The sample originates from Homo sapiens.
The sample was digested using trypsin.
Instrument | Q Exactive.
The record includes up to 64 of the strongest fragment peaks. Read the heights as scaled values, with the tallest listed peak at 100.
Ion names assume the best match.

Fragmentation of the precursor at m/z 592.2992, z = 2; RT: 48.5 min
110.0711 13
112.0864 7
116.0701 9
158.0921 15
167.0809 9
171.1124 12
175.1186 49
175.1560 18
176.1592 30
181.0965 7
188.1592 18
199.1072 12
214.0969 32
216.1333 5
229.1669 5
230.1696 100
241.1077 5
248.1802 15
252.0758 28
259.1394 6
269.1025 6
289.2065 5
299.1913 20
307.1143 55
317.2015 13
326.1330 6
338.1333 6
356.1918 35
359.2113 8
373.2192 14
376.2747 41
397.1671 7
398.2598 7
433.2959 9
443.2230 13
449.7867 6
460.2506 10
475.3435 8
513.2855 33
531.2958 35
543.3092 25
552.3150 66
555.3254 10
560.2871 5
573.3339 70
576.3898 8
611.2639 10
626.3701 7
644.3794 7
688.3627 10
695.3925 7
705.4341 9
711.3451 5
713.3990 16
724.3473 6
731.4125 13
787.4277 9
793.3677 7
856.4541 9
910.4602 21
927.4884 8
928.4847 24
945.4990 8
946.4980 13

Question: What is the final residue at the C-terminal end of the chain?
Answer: Arginine, i.e. R.

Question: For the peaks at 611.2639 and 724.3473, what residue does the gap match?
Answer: The interval measures 113.0834 and matches leucine or isoleucine (L/I), residue mass 113.0841.

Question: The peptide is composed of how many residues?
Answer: 8 residues.

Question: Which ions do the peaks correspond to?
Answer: 230.1696 -> whole tag | 573.3339 -> y5 | 175.1186 -> y1 | 356.1918 -> y3-NH3 | 513.2855 -> b3-H3PO4 | 543.3092 -> p-H3PO4++ | 713.3990 -> b5-H3PO4 | 158.0921 -> y1-NH3 | 373.2192 -> y3 | 443.2230 -> y4-NH3 | 611.2639 -> b3 | 688.3627 -> y6 | 460.2506 -> y4 | 555.3254 -> y5-H2O | 787.4277 -> y7 | 398.2598 -> b2-H3PO4 | 112.0864 -> imm. R-NH3 | 397.1671 -> b1 | 626.3701 -> b4-H3PO4 | 793.3677 -> b5-H2O | 259.1394 -> y2-NH3 | 724.3473 -> b4

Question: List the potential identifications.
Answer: [TMT6plex]-S[Phospho]VDISPTR (confidence 99%)